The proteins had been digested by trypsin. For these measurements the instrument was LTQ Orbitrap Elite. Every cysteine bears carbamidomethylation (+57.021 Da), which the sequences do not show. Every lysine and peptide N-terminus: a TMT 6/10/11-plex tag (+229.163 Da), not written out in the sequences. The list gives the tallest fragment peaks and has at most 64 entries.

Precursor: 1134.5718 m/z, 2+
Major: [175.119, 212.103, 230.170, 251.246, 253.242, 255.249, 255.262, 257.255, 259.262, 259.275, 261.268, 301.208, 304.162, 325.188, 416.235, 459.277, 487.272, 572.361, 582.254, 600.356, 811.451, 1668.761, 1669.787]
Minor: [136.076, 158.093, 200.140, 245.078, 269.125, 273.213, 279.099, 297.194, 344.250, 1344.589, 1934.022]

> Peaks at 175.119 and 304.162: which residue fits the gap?
A difference of 129.043 is observed; it matches glutamate (E), residue mass 129.043.

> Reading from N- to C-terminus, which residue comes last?
R, arginine.

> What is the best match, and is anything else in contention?
ADALPNIYTNVGLDYDER
Probability: 0.99
Also possible: n/a

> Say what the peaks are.
y1+: 175.119
y2+: 304.162
y4+: 582.254
b1+: 301.208
b2+: 416.235
b3+: 487.272
b4+: 600.356
b6+: 811.451
y1-NH3+: 158.093
a1+: 273.213
a3+: 459.277
a4+: 572.361
int PN: 212.103
int DE: 245.078
int DY: 279.099
int LPN: 325.188
immonium Y: 136.076
whole tag: 230.170